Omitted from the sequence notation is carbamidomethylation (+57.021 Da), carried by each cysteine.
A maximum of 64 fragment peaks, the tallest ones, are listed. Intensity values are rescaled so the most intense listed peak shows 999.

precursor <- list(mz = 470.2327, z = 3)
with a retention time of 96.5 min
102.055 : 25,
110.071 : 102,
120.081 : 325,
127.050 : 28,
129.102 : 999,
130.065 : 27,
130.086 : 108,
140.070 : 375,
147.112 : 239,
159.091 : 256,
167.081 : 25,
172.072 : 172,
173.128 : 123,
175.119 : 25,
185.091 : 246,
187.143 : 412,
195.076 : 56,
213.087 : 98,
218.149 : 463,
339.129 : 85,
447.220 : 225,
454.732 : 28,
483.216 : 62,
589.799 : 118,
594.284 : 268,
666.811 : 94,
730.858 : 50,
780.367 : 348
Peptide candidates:
* ETGNVKWFNDAK [secure]
PTMs: none
Backbone bonds with an ion: 7 of 11
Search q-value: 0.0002
Protein: Major cold shock protein (cspA-I, Q88MP8)
Species: Pseudomonas putida
Residues whose order the peaks leave open: E1-T2, G3-V5, N9-D10
Fragment matches:
102.055 a1
120.081 imm(F)
129.102 y1-H2O
130.086 y1-NH3
147.112 y1
159.091 imm(W)
172.072 int. GN
213.087 b2-H2O
218.149 y2
447.220 y4
454.732 y7(2+)
483.216 b5-H2O
589.799 y10(2+)
594.284 y5
780.367 y6

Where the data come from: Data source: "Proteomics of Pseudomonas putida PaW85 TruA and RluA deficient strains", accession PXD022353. The sample was sourced from Pseudomonas putida KT2440. Experimental condition: strain: PaW85 (KT2440 isogenic); material: whole cells; genotype: rluA deletion; medium: M9 glucose + casamino acids; time: mid-log phase. Cleaved with trypsin. The instrument used was LTQ Orbitrap XL.